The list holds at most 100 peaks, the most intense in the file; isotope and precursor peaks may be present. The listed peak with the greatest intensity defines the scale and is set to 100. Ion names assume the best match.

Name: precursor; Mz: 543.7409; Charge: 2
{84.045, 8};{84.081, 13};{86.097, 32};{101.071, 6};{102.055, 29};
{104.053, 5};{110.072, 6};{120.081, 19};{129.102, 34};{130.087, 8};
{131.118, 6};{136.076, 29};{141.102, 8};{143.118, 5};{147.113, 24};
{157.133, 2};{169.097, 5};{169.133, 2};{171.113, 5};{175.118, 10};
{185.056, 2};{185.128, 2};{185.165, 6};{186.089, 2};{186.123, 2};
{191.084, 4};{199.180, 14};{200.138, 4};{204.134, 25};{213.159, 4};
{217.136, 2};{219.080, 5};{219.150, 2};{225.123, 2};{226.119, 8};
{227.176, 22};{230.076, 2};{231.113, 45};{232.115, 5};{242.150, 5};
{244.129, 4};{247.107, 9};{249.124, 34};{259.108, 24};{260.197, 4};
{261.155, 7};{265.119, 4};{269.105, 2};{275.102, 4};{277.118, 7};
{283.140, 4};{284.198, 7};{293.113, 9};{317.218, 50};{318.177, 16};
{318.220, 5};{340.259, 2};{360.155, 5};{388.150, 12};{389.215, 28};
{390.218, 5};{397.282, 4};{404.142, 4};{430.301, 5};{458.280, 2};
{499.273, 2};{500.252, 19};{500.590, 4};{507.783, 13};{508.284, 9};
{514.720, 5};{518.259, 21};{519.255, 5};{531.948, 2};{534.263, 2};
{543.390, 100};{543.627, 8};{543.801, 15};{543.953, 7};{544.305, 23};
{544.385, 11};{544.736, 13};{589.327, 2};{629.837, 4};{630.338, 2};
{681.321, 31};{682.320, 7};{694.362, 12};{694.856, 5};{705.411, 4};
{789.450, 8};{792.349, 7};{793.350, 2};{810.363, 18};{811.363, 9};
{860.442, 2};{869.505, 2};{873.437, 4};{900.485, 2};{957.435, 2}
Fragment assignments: 147.113 is y1; 261.155 is y2; 318.177 is y3; 389.215 is y4; 518.259 is y5; 681.321 is y6; 810.363 is y7; 957.435 is y8; 277.118 is b2; 129.102 is y1-H2O; 130.087 is y1-NH3; 244.129 is y2-NH3; 500.252 is y5-H2O; 792.349 is y7-H2O; 259.108 is b2-H2O; 388.150 is b3-H2O; 102.055 is a1; 249.124 is a2; 84.045 is E-H2O immonium; 84.081 is K-NH3 immonium; 120.081 is F immonium; 136.076 is Y immonium; 390.218 is y4 isotope; 682.320 is y6 isotope; 793.350 is y7-H2O isotope; 811.363 is y7 isotope
Possible sequences: {"EFEYEAGNK": "confident"}
Modifications: none | Theoretical neutral mass: 1085.4666 Da | Mass error: +0.6 ppm | Explained intensity: 39% | Source protein: Uncharacterized protein (PSYICH_LOCUS6839, A0A9P0CX45) | Taxon: Psylliodes chrysocephalus | Residues the ladder does not order: none

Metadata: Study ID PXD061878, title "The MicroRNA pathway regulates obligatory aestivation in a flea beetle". The biological material was derived from Psylliodes chrysocephalus. The sample: material: whole body, adult females (pool of 4). Enzymatic digestion was performed using trypsin. The instrument was Q Exactive, and the fragmentation method was HCD.